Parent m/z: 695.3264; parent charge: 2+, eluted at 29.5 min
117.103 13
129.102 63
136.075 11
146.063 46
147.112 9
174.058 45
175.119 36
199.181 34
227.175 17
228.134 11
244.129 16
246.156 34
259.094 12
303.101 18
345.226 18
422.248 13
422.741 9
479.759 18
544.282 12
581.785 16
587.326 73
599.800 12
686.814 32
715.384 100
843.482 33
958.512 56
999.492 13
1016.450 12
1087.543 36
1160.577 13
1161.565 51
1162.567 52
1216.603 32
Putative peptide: (ac)-MEEDKQNQVAR
Match probability: 0.99
Elemental formula: C55H92N18O22S; Share of listed intensity explained: 67%; Bond coverage: 9 of 10; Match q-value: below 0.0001; From protein: Polyol transporter 5-like (PMT4, K4B3F9); Protein positions: 1-11
Annotated peaks: {"a1": 146.063, "b1": 174.058, "y1": 175.119, "internal QV": 228.134, "internal DK": 244.129, "y2": 246.156, "internal EE": 259.094, "b2": 303.101, "y3": 345.226, "y7^2": 422.248, "y8^2": 479.759, "y9^2": 544.282, "y5": 587.326, "y10-H2O^2": 599.800, "precursor-NH3^2": 686.814, "y6": 715.384, "y7": 843.482, "y8": 958.512, "y9": 1087.543, "y10": 1216.603}

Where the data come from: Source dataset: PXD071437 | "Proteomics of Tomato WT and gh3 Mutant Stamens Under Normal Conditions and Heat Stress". Sampled organism(s): Solanum lycopersicum. Conditions of this sample: strain: Micro-Tom; material: stamens from 10 mm floral buds. Peptides were generated by digestion with trypsin. The instrument in this experiment was Q Exactive.